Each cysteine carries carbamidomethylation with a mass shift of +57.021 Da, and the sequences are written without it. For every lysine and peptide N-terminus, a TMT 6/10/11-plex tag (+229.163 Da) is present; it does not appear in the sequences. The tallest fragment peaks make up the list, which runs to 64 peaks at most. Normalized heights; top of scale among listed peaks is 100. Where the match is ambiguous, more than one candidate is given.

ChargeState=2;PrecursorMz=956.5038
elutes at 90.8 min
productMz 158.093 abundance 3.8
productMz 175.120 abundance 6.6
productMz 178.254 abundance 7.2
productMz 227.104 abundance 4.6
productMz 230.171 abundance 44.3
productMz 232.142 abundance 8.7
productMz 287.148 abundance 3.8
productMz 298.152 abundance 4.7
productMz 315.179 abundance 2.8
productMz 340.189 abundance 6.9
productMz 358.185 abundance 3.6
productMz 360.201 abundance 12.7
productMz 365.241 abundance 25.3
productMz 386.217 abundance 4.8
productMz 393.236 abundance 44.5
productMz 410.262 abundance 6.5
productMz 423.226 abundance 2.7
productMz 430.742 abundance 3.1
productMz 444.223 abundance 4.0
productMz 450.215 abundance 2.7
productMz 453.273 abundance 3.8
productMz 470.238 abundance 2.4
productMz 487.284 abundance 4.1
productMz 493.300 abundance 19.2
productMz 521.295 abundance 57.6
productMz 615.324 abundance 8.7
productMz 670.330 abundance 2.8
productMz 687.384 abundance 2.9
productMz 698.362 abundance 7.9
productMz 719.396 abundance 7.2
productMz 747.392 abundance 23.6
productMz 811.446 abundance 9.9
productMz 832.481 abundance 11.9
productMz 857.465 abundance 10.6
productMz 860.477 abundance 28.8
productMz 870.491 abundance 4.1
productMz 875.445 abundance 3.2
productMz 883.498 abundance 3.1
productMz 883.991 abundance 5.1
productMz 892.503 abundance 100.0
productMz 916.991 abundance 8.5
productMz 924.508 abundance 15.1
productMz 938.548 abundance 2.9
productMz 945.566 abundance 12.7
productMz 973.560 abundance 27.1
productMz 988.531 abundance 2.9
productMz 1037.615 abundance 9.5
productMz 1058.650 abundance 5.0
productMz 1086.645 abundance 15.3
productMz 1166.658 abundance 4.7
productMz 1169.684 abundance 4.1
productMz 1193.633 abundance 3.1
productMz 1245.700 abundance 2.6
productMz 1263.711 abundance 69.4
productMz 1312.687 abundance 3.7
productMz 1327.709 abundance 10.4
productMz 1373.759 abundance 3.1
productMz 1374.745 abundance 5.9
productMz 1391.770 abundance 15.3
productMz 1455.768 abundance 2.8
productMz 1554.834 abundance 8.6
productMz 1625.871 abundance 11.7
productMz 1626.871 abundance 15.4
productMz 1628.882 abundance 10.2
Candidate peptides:
- YQPEIILM[Oxidation]GATAM[Oxidation]GR	0.99
PTMs: oxidation on M8 and oxidation on M13 | Molecular formula: C80[13C]4H139N20[15N]O25S2 | Calculated monoisotopic mass: 1910.9797 Da | Precursor mass error: +7.0 ppm | Explained intensity: 52% | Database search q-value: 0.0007 | From protein: Electron transfer flavoprotein alpha/beta-subunit (Dhaf_2775, B8FX80) | Protein positions: 182-196 | Protein's organism: Desulfitobacterium hafniense | Residues the ladder does not order: P3-E4, M8-T11, A12-M13
Annotation: y1 +R (175.120); y2 +G (232.142); y4 +AM[Oxidation] (450.215); b1 +Y (393.236); b2 +Q (521.295); b4 +PE (747.392); b5 +I (860.477); b6 +I (973.560); b7 +L (1086.645); y1-NH3 (158.093); y3-CH4SO (315.179); y4-CH4SO (386.217); y7-CH4SO (615.324); y9-CH4SO (875.445); y10-CH4SO (988.531); y13-CH4SO (1327.709); y14-CH4SO (1455.768); b8-CH4SO (1169.684); a1 (365.241); a2 (493.300); a4 (719.396); a5 (832.481); a6 (945.566); a7 (1058.650); p-CH4SO++ (924.508); int. PEI (340.189); int. PEII (453.273); intact tag (230.171)

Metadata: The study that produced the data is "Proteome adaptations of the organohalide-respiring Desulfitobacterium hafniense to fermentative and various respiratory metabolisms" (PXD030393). Organism(s): Desulfitobacterium hafniense DCB-2. Experimental condition: strain: DCB-2; material: cells; extract: OFF-Gel peptide fraction; fraction: 08. The proteins underwent trypsin digestion. Measured on Orbitrap Fusion Lumos (HCD).